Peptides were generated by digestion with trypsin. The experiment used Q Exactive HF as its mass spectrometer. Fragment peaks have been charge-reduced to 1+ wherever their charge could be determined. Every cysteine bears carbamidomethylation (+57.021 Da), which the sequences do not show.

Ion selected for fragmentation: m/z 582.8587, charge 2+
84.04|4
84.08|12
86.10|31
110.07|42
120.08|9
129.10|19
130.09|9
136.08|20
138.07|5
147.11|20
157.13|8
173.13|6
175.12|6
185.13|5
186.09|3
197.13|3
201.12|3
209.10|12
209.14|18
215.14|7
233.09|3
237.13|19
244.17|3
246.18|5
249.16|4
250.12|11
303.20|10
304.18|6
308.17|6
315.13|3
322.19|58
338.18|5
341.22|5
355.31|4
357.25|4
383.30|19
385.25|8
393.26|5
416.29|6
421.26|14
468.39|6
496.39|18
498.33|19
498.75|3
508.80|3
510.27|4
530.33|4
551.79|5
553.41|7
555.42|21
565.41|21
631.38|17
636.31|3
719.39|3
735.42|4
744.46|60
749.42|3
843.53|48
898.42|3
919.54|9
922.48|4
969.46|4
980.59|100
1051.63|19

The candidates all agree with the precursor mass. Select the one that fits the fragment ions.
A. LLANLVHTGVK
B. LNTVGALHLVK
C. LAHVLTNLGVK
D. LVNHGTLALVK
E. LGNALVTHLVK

The answer is C. Matching the b and y ions to the spectrum gives 5 for A, 4 for B, 15 for C, 5 for D and 4 for E.

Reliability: confident, 99%
Explained peaks: imm K-NH3 = 84.08, imm L/I = 86.10, imm H = 110.07, y1-H2O = 129.10, y1-NH3 = 130.09, y1 = 147.11, a2 = 157.13, b2 = 185.13, internal LT-H2O = 197.13, internal AH = 209.10, internal HV-CO = 209.14, internal LT = 215.14, internal HV = 237.13, y2 = 246.18, y3 = 303.20, b3-H2O = 304.18, internal AHV = 308.17, b3 = 322.19, a4 = 393.26, y4 = 416.29, b4 = 421.26, y5 = 530.33, y6 = 631.38, y7 = 744.46, b7 = 749.42, y8 = 843.53, b9 = 919.54, y9 = 980.59, y10 = 1051.63